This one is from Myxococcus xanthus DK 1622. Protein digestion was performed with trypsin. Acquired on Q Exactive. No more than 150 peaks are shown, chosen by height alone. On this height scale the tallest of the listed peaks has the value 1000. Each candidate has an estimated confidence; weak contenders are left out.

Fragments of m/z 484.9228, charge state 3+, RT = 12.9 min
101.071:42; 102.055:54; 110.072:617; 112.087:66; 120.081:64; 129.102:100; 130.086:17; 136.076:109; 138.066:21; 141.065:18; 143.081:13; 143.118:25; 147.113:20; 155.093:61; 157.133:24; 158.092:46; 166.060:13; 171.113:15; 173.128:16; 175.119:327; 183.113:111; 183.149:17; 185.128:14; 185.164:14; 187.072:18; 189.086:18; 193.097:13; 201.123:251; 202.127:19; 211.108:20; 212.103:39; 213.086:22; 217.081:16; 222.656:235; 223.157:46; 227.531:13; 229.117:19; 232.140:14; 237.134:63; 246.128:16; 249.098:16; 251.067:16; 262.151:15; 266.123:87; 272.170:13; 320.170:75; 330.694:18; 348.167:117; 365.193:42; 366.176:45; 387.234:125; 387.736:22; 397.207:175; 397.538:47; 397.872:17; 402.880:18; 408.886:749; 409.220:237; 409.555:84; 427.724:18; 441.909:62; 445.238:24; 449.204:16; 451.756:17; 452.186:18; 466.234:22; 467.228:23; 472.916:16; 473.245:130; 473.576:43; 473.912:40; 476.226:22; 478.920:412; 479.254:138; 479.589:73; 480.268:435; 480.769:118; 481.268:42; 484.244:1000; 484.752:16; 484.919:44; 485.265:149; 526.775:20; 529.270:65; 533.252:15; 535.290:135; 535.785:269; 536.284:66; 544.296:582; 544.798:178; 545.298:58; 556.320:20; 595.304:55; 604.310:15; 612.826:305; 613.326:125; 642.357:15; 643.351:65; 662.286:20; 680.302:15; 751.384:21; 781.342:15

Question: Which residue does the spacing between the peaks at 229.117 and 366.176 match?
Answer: The distance between the peaks is 137.059, which fits the residue mass of histidine (H), 137.059.

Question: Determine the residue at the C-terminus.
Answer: Arginine, i.e. R.

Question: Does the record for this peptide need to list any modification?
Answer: No, none.

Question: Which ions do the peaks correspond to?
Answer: 101.071 imm(Q); 102.055 a(1); 110.072 imm(H); 112.087 imm(R-17); 158.092 y(1)-17; 175.119 y(1); 187.072 internal GE; 189.086 internal SE-28; 201.123 a(2); 202.127 a(2) M+1; 211.108 b(2)-18; 217.081 internal SE; 222.656 y(3)(2+); 223.157 y(3)(2+) M+1; 229.117 b(2); 237.134 internal VH; 266.123 internal HQ; 330.694 y(5)(2+); 348.167 b(3)-18; 365.193 internal VHQ; 366.176 b(3); 387.234 y(6)(2+); 387.736 y(6)(2+) M+1; 408.886 y(10)(3+); 409.220 y(10)(3+) M+1; 409.555 y(10)(3+) M+2; 441.909 y(11)(3+); 451.756 y(7)(2+); 452.186 internal HQGE; 476.226 b(4)-18; 478.920 parent-18(3+); 479.254 parent-18(3+) M+1; 479.589 parent-18(3+) M+2; 480.268 y(8)(2+); 480.769 y(8)(2+) M+1; 481.268 y(8)(2+) M+2; 533.252 b(5)-18; 535.290 y(9)-18(2+); 535.785 y(9)-17(2+); 536.284 y(9)-17(2+) M+1; 544.296 y(9)(2+); 544.798 y(9)(2+) M+1; 545.298 y(9)(2+) M+2; 556.320 y(4)-17; 604.310 y(10)-17(2+); 612.826 y(10)(2+); 613.326 y(10)(2+) M+1; 643.351 y(5)-17; 662.286 b(6)-18; 680.302 b(6)

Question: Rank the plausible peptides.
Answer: {"EVHQGELSELRR": "99%"}